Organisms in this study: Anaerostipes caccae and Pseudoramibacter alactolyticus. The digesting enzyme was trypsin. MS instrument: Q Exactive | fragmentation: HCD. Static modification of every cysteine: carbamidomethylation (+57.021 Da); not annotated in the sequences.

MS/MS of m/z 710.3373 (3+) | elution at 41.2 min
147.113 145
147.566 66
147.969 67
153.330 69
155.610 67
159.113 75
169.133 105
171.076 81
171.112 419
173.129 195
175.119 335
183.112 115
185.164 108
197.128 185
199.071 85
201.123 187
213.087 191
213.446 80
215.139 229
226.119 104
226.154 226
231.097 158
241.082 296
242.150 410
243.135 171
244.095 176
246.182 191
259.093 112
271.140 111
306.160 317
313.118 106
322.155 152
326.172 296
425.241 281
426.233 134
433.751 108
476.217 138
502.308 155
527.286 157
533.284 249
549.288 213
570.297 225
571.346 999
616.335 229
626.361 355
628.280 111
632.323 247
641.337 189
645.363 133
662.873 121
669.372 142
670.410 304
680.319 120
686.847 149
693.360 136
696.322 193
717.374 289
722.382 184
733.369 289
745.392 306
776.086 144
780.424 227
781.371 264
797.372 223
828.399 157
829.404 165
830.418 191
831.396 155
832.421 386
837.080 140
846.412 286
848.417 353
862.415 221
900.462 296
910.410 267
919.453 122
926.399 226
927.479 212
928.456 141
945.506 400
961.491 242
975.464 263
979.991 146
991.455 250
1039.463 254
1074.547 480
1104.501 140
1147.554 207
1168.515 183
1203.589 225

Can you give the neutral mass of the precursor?
2127.990 Da [(m/z − 1.00728) × 3].

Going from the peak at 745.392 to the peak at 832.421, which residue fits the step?
The spacing of 87.029 matches serine (S), whose residue mass is 87.032.

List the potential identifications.
KPYLNESLEEETM[+15.9949]NIM[+15.9949]R (high)

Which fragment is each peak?
175.119 y1 | 322.155 y2 | 549.288 y4 | 696.322 y5 | 797.372 y6 | 926.399 y7 | 226.154 b2 | 502.308 b4 | 616.335 b5 | 745.392 b6 | 832.421 b7 | 945.506 b8 | 1074.547 b9 | 1203.589 b10 | 632.323 y5-64 | 733.369 y6-64 | 862.415 y7-64 | 991.455 y8-64 | 927.479 b8-18 | 476.217 int(TM[+15.9949]NI)

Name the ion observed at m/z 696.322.
The peak at m/z 696.322 belongs to y5, i.e. the last 5 residues (MNIMR), charge 1+.

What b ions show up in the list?
b2, b4, b5, b6, b7, b8, b9 and b10.